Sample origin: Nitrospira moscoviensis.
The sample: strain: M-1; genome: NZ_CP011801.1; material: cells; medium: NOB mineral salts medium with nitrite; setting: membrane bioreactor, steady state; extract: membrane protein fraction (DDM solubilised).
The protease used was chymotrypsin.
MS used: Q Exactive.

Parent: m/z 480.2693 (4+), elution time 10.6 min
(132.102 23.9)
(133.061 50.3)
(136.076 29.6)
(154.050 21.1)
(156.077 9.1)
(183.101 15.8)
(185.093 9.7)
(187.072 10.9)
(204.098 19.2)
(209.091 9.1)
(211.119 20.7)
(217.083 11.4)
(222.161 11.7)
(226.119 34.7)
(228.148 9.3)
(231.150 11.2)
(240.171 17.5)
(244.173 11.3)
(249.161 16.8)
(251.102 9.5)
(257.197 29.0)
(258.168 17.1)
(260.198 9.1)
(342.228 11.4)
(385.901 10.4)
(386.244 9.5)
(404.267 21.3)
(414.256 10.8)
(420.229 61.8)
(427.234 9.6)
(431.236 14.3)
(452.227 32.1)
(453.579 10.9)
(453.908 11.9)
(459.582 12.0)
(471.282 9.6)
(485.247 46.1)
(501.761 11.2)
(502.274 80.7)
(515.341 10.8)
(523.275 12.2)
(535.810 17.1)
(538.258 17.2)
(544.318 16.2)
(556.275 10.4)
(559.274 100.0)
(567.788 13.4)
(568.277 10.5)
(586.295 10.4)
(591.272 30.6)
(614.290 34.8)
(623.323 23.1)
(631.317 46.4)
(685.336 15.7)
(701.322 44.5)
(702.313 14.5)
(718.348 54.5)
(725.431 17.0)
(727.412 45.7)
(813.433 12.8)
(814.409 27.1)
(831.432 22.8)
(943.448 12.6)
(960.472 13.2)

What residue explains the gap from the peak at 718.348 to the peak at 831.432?
A gap of 113.084 fits leucine or isoleucine (L/I), residue mass 113.084.

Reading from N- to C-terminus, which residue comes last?
N, asparagine.

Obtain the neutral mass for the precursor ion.
Taking the proton mass 1.00728 off the m/z and then multiplying by 4 gives 1917.048 Da.

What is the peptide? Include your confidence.
KKKFPSNKELSEARAAN (99%)

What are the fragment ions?
133.061 → y1
185.093 → PS internal
187.072 → y2-NH3
204.098 → y2
217.083 → SE internal
228.148 → AR internal
240.171 → b2-NH3
257.197 → b2
258.168 → b4-NH3 2+
404.267 → KKF internal
427.234 → PSNK internal
431.236 → y4
471.282 → b8-NH3 2+
485.247 → y5-NH3
502.274 → y5
544.318 → b9 2+
556.275 → PSNKE internal
614.290 → y6-NH3
631.317 → y6
685.336 → y13-NH3 2+
701.322 → y7-NH3
718.348 → y7
814.409 → y8-NH3
831.432 → y8
943.448 → y9-NH3
960.472 → y9

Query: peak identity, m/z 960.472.
Ion y9 is the peak at m/z 960.472: the last 9 residues (ELSEARAAN), charge 1+.

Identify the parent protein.
Putative Outer membrane protein, OmpA/MotB family (NITMOv2_0198, A0A0K2G6R5), residues 354 to 370.

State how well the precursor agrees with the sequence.
Since the calculated m/z is 480.2681, the error works out to +2.5 ppm.

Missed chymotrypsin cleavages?
Yes, 1; the enzyme did not cut after L10.